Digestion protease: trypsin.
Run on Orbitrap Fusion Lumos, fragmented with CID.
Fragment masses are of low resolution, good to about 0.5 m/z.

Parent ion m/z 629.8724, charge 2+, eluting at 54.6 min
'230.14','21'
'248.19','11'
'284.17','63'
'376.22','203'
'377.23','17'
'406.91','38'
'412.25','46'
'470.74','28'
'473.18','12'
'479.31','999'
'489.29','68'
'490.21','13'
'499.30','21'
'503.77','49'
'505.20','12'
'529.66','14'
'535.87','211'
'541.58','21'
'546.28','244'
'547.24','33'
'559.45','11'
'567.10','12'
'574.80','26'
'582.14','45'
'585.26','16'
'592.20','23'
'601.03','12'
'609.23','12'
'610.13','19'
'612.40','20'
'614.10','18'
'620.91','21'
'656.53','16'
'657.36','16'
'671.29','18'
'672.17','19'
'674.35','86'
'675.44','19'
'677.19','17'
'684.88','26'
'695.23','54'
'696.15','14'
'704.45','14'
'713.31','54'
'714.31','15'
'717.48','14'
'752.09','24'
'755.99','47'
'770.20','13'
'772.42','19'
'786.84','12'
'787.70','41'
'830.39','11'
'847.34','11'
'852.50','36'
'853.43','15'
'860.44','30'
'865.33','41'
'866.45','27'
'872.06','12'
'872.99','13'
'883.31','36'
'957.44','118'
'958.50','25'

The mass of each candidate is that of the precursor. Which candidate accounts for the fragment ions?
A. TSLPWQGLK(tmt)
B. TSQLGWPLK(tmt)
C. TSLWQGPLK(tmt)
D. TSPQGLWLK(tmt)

Answer A: TSLPWQGLK(tmt).

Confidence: 99%
Matched peaks:
479.31: y6++
546.28: y3+
535.87: y7++
376.22: y1+
957.44: y6+
674.35: y4+
489.29: y2+
284.17: b3-H2O+
695.23: b6-H2O+
713.31: b6+
865.33: b8-H2O+
883.31: b8+
547.24: y3+ M+1
860.44: y5+
958.50: y6+ M+1
620.91: precursor-H2O++
675.44: y4+ M+1
377.23: y1+ M+1
714.31: b6+ M+1
696.15: b6-H2O+ M+1
490.21: y2+ M+1